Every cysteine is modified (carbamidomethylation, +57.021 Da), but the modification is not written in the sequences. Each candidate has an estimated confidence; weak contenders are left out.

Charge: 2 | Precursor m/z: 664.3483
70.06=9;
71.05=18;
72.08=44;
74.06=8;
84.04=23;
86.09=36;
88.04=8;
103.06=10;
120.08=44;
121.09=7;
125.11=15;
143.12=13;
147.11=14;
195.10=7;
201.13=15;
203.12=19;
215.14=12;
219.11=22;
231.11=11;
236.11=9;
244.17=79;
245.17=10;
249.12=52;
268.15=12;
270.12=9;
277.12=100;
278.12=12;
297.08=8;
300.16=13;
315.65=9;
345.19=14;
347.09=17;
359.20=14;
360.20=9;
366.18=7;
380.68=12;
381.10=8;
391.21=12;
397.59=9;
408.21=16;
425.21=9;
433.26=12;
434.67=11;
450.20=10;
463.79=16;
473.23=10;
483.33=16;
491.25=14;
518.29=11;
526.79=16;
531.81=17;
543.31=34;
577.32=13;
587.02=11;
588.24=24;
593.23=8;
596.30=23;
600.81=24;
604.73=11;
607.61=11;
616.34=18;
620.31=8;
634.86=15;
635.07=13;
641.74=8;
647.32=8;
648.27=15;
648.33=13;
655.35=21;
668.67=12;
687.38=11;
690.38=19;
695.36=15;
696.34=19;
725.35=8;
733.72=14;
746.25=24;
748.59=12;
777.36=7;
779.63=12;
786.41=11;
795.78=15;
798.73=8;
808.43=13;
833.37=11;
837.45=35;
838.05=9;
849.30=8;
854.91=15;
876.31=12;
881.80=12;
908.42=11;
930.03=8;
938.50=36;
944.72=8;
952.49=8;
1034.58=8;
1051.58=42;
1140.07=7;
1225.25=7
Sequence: FELTFFALDPK 0.99
Modified residues: none
Chemical formula: C66H94N12O17
Precursor mass error: -3.0 ppm
Backbone bonds with an ion: 8 of 10
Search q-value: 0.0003
Source protein: argininosuccinate synthase (L484_002180, W9S1K2)
Order not fixed by the main ion series: F1-E2, A7-L8
Annotation:
m/z 70.06: imm. P
m/z 84.04: imm. E-H2O
m/z 86.09: imm. L/I
m/z 120.08: imm. F
m/z 147.11: y1
m/z 244.17: y2
m/z 249.12: a2
m/z 277.12: b2
m/z 359.20: y3
m/z 366.18: internal-FFA
m/z 473.23: b4-H2O
m/z 491.25: b4
m/z 543.31: y5
m/z 620.31: b5-H2O
m/z 655.35: precursor-H2O 2+
m/z 690.38: y6
m/z 837.45: y7
m/z 938.50: y8
m/z 1051.58: y9

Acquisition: Sample: Morus alba. Digestion enzyme: trypsin. Fragmentation by CID; spectra measured on 6550 iFunnel Q-TOF LC/MS.